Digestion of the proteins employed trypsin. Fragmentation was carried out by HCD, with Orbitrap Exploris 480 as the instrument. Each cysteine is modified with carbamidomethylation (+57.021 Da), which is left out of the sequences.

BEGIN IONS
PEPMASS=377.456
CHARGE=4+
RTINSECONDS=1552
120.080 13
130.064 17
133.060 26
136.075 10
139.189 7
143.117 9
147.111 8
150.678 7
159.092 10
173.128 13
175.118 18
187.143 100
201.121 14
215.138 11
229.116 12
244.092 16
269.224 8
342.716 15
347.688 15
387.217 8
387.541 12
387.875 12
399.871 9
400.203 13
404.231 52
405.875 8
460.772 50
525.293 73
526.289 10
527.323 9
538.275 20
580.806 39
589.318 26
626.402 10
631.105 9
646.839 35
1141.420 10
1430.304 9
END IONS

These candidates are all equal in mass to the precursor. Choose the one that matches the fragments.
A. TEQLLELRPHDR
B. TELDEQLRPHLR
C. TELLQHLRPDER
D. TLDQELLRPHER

The answer is D. Looking at matched b and y ions, we get 1 for A, 1 for B, 1 for C and 9 for D.

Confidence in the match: 99%
Ions assigned: 175.118 [y1]; 538.275 [y4]; 347.688 [y5 2+]; 404.231 [y6 2+]; 460.772 [y7 2+]; 525.293 [y8 2+]; 589.318 [y9 2+]; 646.839 [y10 2+]; 215.138 [b2]; 580.806 [y9-NH3 2+]; 187.143 [a2]; 201.121 [LD-CO internal]; 229.116 [LD internal]; 244.092 [DQ internal]